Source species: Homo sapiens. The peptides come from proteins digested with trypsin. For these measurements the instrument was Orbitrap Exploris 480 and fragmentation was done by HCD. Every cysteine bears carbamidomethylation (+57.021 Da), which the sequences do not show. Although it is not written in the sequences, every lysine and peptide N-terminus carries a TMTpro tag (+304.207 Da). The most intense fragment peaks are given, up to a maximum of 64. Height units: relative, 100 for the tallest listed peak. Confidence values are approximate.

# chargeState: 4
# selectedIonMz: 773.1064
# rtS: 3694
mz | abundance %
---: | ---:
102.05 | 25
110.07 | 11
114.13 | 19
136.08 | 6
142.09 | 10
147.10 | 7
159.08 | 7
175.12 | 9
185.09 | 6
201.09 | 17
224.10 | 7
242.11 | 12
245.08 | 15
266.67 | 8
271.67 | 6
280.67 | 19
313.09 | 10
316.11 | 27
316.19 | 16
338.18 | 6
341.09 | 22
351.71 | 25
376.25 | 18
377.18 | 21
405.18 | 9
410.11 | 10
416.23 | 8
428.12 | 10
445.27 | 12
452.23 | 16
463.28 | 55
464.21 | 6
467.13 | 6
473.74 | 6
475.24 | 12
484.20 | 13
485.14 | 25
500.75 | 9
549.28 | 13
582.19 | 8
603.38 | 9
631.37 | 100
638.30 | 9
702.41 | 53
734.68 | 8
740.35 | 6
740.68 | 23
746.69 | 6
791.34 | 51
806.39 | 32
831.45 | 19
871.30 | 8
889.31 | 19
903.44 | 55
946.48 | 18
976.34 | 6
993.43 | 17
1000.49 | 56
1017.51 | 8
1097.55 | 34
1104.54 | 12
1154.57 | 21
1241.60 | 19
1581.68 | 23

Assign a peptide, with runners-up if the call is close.
ASPAAEDASPSGYPY(ph)SGPPPPAYHYR (prob. 99%)

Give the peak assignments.
  102.05 immonium E
  110.07 immonium H
  136.08 immonium Y
  159.08 internal AS
  175.12 y1
  185.09 internal SP
  201.09 internal AE
  224.10 internal PSG-H2O
  242.11 internal PSG
  245.08 internal ED
  313.09 internal PY(ph)-CO
  316.11 internal AED
  338.18 y2
  341.09 internal PY(ph)
  376.25 b1
  405.18 internal PSGY
  410.11 internal PY(ph)S-H2O
  428.12 internal PY(ph)S
  445.27 b2-H2O
  452.23 y7 2+
  463.28 b2
  475.24 y3
  484.20 internal PAAED
  485.14 internal PY(ph)SG
  500.75 y8 2+
  549.28 y9 2+
  582.19 internal PY(ph)SGP
  603.38 a4
  631.37 b4
  638.30 y4
  702.41 b5
  791.34 y13 2+
  806.39 y6
  831.45 b6
  903.44 y7
  946.48 b7
  993.43 y17 2+
  1000.49 y8
  1017.51 b8
  1097.55 y9
  1104.54 b9
  1154.57 y10
  1241.60 y11
  1581.68 y13

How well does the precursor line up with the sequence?
Error +1.2 ppm vs. calculated m/z 773.1055.

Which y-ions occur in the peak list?
y1, y2, y3, y4, y6, y7, y8, y9, y10, y11, y13 and y17.